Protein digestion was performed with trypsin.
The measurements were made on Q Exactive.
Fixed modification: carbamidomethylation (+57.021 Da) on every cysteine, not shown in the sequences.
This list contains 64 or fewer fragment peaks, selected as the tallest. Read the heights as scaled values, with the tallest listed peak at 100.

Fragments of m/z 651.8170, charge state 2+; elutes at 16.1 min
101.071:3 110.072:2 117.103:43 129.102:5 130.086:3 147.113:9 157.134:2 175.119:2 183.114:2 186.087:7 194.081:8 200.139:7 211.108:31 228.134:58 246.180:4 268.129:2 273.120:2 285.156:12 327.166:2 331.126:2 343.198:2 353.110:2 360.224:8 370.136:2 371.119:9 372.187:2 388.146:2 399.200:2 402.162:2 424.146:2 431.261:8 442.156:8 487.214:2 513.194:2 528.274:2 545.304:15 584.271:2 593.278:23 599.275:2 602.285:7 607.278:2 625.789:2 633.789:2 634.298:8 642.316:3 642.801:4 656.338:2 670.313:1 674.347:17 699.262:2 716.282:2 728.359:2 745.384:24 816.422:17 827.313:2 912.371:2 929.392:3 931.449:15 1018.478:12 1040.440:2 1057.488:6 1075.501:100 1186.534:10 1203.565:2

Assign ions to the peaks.
ion	m/z
y1	147.11
y2	246.18
y3	360.22
y4	431.26
y5	545.30
y6	674.35
y7	745.38
y8	816.42
y9	931.45
y10	1018.48
y11	1075.50
y12	1203.57
y12^2+	602.29
b2	228.13
b3	285.16
b4	372.19
b5	487.21
y1-H2O	129.10
y1-NH3	130.09
y3-NH3	343.20
y5-NH3	528.27
y6-H2O	656.34
y7-NH3	728.36
y11-H2O	1057.49
y12-NH3	1186.53
y12-H2O^2+	593.28
b2-NH3	211.11
b3-NH3	268.13
a2	200.14
internal QG	186.09
internal QGS	273.12
internal GSDA	331.13
internal QGSD	388.15
internal NANV	399.20
immonium Q	101.07

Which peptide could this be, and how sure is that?
* VQGSDAAENANVK (very high)

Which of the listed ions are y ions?
y1, y2, y3, y4, y5, y6, y7, y8, y9, y10, y11 and y12.

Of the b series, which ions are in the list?
b2, b3, b4 and b5.

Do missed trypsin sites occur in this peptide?
Missed cleavages: none.

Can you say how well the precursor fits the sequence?
The m/z calculates to 651.8179, so the error is -1.3 ppm.